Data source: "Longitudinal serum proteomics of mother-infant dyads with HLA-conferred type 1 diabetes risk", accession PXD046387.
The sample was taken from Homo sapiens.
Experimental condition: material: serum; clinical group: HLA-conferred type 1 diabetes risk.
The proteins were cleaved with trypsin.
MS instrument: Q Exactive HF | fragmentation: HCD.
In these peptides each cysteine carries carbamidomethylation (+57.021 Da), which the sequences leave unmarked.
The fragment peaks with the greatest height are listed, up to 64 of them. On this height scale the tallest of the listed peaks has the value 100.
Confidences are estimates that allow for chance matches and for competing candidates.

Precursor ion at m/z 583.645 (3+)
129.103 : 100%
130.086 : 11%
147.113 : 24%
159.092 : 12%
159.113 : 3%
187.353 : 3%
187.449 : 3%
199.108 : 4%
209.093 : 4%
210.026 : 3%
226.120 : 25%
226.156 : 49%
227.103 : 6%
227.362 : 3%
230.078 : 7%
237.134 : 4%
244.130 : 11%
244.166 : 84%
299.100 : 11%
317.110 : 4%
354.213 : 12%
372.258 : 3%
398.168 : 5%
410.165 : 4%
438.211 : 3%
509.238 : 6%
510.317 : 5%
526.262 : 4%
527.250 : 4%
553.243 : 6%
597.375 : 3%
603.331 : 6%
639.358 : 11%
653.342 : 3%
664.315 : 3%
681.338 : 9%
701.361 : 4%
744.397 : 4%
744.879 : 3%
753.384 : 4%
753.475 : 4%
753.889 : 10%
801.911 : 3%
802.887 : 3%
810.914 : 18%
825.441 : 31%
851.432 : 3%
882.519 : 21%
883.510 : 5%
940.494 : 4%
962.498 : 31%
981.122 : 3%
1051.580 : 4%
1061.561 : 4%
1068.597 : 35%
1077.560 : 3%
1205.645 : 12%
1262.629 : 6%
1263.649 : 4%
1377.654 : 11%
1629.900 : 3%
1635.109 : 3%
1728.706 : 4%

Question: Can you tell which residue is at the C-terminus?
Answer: Lysine (K).

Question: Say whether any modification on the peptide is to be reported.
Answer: Modifications to report: none.

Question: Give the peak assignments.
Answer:
* 147.113 = y1 +K
* 244.166 = y2 +P
* 372.258 = y3 +K
* 597.375 = y5 +PQ
* 753.475 = y6 +R
* 882.519 = y7 +E
* 1068.597 = y8 +W
* 1205.645 = y9 +H
* 603.331 = y9++
* 810.914 = y13++
* 244.130 = b2 +KD
* 681.338 = b6
* 1377.654 = b11
* 753.384 = b12++ +K
* 801.911 = b13++ +P
* 129.103 = y1-H2O
* 130.086 = y1-NH3
* 226.156 = y2-H2O
* 1051.580 = y8-NH3
* 744.397 = y12-H2O++
* 226.120 = b2-H2O
* 227.103 = b2-NH3
* 526.262 = b5-H2O
* 527.250 = b5-NH3
* 664.315 = b6-NH3
* 744.879 = b12-NH3++
* 653.342 = a6
* 230.078 = internal-DN
* 237.134 = internal-VH
* 299.100 = internal-DNS-H2O
* 317.110 = internal-DNS
* 354.213 = internal-PQK
* 438.211 = internal-NSVH
* 510.317 = internal-RPQK
* 159.092 = immonium W

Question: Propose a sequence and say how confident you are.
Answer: KDNSVHWERPQKPK (confident, 99%)

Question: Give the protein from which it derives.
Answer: Alpha-2-macroglobulin (A2M, P01023), residues 1177 to 1190.